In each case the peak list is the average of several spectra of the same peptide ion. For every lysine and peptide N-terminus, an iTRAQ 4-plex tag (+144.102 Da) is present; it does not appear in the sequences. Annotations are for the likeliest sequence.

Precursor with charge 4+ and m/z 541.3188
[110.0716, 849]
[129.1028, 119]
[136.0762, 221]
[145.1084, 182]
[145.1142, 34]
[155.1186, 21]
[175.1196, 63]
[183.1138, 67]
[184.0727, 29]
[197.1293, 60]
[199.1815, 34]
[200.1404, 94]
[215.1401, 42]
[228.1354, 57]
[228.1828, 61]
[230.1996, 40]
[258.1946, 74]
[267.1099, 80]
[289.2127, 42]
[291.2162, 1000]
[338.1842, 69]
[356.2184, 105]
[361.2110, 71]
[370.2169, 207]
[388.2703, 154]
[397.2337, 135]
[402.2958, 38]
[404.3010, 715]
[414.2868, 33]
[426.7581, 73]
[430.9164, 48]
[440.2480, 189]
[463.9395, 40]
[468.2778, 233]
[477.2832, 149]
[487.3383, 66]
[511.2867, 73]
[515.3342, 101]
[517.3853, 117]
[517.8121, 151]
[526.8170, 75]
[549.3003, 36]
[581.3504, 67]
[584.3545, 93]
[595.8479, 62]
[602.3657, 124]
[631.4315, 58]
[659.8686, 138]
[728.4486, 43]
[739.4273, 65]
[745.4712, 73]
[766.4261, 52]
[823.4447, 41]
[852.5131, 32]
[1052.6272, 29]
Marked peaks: 110.07 = Imm-H | 145.11 = whole tag | 197.13 = internal IT-H2O | 200.14 = internal NL-CO | 215.14 = internal IT | 228.14 = internal NL | 230.20 = a1 | 258.19 = b1 | 267.11 = internal HE | 291.22 = y1 | 338.18 = internal ISH | 361.21 = b6-H2O(2+) | 370.22 = b6(2+) | 397.23 = b10(3+) | 404.30 = y2 | 426.76 = b7(2+) | 440.25 = b11(3+) | 468.28 = b8-H2O(2+) | 477.28 = b8(2+) | 487.34 = a4 | 511.29 = b13(3+) | 515.33 = b4 | 517.39 = y3 | 517.81 = b9-H2O(2+) | 526.82 = b9(2+) | 549.30 = b14(3+) | 584.35 = b5-H2O | 602.37 = b5 | 631.43 = y4 | 659.87 = b11(2+) | 728.45 = y5-NH3 | 739.43 = b6 | 745.47 = y5 | 766.43 = b13(2+) | 823.44 = b14(2+) | 852.51 = b7 | 1052.63 = b9
Shortlist:
1. LSGISHITVHEVNNLLK: high
Molecular formula: C91[13C]6H164N26[15N]2O27
Monoisotopic mass: 2161.2463 Da
Backbone bonds with an ion: 14 of 16

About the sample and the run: Origin (species): Plasmodium falciparum. The technique used to fragment the peptides was HCD.